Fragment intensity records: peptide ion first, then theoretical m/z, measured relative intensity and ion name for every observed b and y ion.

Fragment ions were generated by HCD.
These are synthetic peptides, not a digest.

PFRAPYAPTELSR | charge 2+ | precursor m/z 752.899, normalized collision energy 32
1033.531(100)(y9)  175.119(72)(y1)  1104.568(58)(y10)  401.230(54)(b3)  1130.563(52)(b10)
702.378(36)(y6)  803.420(33)(b7)  245.128(31)(b2)  375.235(29)(y3)  565.785(23)(b10²⁺)
732.383(22)(b6)  630.838(16)(y11²⁺)

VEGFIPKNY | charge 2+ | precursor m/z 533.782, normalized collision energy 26
521.272(100)(y4)  838.446(69)(y7)  229.118(54)(b2)  634.356(22)(y5)  967.488(14)(y8)
433.208(14)(b4)  286.140(12)(b3)  546.292(8)(b5)  182.081(6)(y1)  781.424(5)(y6)
885.483(4)(b8)  296.124(4)(y2)  424.219(4)(y3)  484.248(2)(y8²⁺)  771.440(1)(b7)
443.245(1)(b8²⁺)  386.224(1)(b7²⁺)  317.682(1)(y5²⁺)  419.727(1)(y7²⁺)

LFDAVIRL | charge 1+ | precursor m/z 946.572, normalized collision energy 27
571.393(100)(y5)  833.488(63)(y7)  815.477(22)(b7)  546.292(16)(b5)  686.420(6)(y6)
447.224(5)(b4)  659.376(5)(b6)

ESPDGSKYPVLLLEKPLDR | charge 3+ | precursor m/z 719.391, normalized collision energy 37
500.283(100)(y4)  870.504(63)(y7)  757.420(62)(y6)  628.378(56)(y5)  175.119(55)(y1)
983.588(37)(y8)  1292.794(36)(y11)  1096.672(21)(y9)  646.900(10)(y11²⁺)  217.082(7)(b2)
1455.857(6)(y12)  435.756(6)(y7²⁺)  864.373(6)(b8)  492.298(6)(y8²⁺)  314.692(6)(y5²⁺)
548.840(5)(y9²⁺)  1195.741(5)(y10)  728.432(5)(y12²⁺)  1060.495(5)(b10)  290.146(4)(y2)
1173.579(4)(b11)  403.230(3)(y3)  250.645(2)(y4²⁺)  1286.663(2)(b12)  573.215(2)(b6)
481.217(2)(b9²⁺)  792.480(1)(y13²⁺)  598.374(1)(y10²⁺)  922.020(1)(y16²⁺)  864.506(1)(y15²⁺)

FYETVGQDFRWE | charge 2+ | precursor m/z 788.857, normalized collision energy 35
637.309(100)(y4)  937.416(77)(y7)  311.139(45)(b2)  1137.532(31)(y9)  1036.485(25)(y8)
1266.575(24)(y10)  752.336(15)(y5)  490.241(13)(y3)  440.182(10)(b3)  334.140(9)(y2)
880.395(8)(y6)  541.229(4)(b4)  1429.638(3)(y11)  1429.654(3)(b11)  622.291(2)(b10²⁺)
1243.574(1)(b10)  148.060(1)(y1)

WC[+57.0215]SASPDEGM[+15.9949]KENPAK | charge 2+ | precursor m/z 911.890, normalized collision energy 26
1231.562(100)(y11)  738.835(54)(y14²⁺)  347.117(49)(b2)  315.203(36)(y3)  1318.594(30)(y12)
1476.663(29)(y14)  818.851(29)(y15²⁺)  1019.483(28)(y9)  434.149(22)(b3)  804.298(22)(b7)
592.218(22)(b5)  890.440(20)(y8)  505.186(17)(b4)  838.838(15)(b15²⁺)  1508.578(15)(b13)
429.246(15)(y4)  659.801(7)(y12²⁺)  1389.631(6)(y13)  1394.535(5)(b12)  147.113(3)(y1)

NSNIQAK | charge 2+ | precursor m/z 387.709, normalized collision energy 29
147.113(100)(y1)  218.150(16)(y2)  573.336(13)(y5)  459.293(12)(y4)  660.367(12)(y6)
346.208(9)(y3)  202.082(9)(b2)